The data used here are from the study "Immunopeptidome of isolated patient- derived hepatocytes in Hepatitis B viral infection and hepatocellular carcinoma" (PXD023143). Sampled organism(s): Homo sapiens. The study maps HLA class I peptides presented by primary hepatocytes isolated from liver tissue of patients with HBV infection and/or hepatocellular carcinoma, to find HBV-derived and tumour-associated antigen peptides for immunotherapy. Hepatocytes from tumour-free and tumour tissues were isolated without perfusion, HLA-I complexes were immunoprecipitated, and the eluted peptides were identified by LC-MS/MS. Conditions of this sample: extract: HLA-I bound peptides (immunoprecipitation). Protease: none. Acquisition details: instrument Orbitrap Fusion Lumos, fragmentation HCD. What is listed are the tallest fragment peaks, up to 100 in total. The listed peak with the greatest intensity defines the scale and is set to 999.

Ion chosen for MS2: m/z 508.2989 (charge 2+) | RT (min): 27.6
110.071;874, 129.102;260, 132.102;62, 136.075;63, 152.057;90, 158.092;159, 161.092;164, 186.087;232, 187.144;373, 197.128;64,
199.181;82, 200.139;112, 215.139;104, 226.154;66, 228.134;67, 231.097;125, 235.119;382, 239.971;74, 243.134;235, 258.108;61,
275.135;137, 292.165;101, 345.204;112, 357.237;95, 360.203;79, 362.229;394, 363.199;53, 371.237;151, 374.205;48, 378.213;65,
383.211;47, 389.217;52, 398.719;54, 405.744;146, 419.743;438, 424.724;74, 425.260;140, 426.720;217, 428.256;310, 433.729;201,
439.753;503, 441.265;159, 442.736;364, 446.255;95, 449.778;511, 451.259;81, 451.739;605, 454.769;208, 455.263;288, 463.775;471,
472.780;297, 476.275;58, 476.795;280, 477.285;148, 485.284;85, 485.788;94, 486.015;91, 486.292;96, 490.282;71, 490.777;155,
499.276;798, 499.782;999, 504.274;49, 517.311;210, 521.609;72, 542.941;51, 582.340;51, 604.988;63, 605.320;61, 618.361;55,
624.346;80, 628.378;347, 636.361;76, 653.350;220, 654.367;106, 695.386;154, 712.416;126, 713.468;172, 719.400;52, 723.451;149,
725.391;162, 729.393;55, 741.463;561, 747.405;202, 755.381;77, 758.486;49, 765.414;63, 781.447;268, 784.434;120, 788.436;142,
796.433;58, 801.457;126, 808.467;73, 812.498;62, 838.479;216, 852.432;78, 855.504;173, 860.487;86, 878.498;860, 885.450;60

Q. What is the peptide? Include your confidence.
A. TIREKINAA
Confidence in the match: secure, 99%

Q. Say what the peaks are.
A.
mz,ion
161.09,y2
187.14,a2
197.13,b2-18
215.14,b2
258.11,y3-17
275.14,y3
362.23,b6-18(2+)
371.24,b3
419.74,b7-17(2+)
428.26,b7(2+)
454.77,b8-18(2+)
455.26,b8-17(2+)
463.78,b8(2+)
499.78,prec-17(2+)
628.38,b5
713.47,a6
723.45,b6-18
741.46,b6
784.43,y7-17
801.46,y7
838.48,b7-17
855.50,b7

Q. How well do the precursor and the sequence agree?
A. Computed m/z 508.2984, giving +1.0 ppm error.

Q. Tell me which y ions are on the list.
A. y2, y3 and y7.

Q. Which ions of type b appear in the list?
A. b2, b3, b5, b6, b7 and b8.

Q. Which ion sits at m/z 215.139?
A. The peak at m/z 215.139 belongs to b2, i.e. the first 2 residues (TI), charge 1+.